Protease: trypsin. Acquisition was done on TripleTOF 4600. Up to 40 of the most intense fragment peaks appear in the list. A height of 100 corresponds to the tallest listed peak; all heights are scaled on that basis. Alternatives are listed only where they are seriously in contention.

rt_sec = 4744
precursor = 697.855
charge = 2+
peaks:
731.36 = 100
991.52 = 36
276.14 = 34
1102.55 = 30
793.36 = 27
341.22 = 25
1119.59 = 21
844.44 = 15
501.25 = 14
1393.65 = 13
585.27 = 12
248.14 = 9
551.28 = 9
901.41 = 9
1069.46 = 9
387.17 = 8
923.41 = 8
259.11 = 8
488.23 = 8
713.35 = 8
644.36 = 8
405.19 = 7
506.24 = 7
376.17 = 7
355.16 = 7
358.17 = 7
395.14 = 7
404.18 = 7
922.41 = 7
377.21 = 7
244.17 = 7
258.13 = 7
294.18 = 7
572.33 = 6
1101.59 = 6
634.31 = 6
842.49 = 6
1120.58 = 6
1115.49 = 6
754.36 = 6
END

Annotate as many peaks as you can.
248.14: a2; 259.11: b2-NH3; 276.14: b2; 355.16: internal-PQE; 377.21: y3; 387.17: b3-NH3; 488.23: y4-H2O; 506.24: y4; 551.28: y9-H2O 2+; 634.31: y5; 713.35: y6-H2O; 731.36: y6; 844.44: y7; 991.52: y8; 1102.55: y9-NH3

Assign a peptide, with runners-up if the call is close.
* FQQFLPQETEK | 99%

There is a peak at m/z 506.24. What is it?
That's y4 at m/z 506.24, in other words the last 4 residues (ETEK), charge 1+.

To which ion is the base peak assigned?
What appears at m/z 731.36 is y6, namely the last 6 residues (PQETEK), charge 1+.